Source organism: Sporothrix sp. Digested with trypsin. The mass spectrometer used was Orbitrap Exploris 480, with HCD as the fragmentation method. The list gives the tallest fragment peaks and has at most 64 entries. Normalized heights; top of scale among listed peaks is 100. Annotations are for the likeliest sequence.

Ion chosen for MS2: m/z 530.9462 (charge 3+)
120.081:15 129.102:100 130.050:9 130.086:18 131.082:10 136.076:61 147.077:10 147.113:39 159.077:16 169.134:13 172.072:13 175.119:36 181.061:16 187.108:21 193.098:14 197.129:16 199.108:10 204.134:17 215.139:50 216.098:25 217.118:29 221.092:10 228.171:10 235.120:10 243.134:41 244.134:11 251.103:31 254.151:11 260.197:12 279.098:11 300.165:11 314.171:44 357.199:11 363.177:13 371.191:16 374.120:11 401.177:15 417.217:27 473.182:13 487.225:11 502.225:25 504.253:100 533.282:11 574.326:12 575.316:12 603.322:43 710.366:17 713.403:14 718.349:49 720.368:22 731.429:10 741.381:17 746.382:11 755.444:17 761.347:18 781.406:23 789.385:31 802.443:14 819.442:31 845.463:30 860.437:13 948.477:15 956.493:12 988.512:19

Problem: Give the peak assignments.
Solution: 136.076 = imm. Y, 175.119 = y_1, 204.134 = b_4-NH3(2+), 228.171 = b_2, 254.151 = internal PVG, 357.199 = b_7-H2O(2+), 417.217 = y_3, 487.225 = y_4-NH3, 504.253 = y_4, 603.322 = y_5, 713.403 = b_7-H2O, 718.349 = y_6, 789.385 = y_7, 802.443 = b_8, 988.512 = b_10

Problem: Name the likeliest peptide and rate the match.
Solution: KVPVGYSAADVSQNR
Estimated confidence: 99%